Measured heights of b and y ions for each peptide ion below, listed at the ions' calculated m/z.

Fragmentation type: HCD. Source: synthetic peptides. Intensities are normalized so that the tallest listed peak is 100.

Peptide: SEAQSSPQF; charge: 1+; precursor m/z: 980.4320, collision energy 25
<217.082, 2> "b2"
<288.119, 2> "b3"
<294.145, 3> "y2"
<391.198, 100> "y3"
<416.178, 5> "b4"
<478.230, 15> "y4"
<503.210, 2> "b5"
<565.262, 5> "y5"
<590.242, 11> "b6"
<687.294, 1> "b7"
<693.320, 3> "y6"
<764.357, 4> "y7"
<815.353, 4> "b8"

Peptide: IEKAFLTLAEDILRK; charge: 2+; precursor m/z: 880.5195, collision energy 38
<147.113, 48> "y1"
<442.266, 47> "b4"
<529.382, 45> "y4"
<644.409, 27> "y5"
<759.456, 20> "y13 2+"
<844.489, 49> "y7"
<957.573, 50> "y8"
<1058.620, 100> "y9"
<1171.704, 60> "y10"
<1318.773, 71> "y11"
<1389.810, 64> "y12"

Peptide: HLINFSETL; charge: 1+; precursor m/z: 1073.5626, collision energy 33
<251.150, 100> "b2"
<364.234, 37> "b3"
<478.277, 25> "b4"
<625.346, 26> "b5"
<823.420, 12> "y7"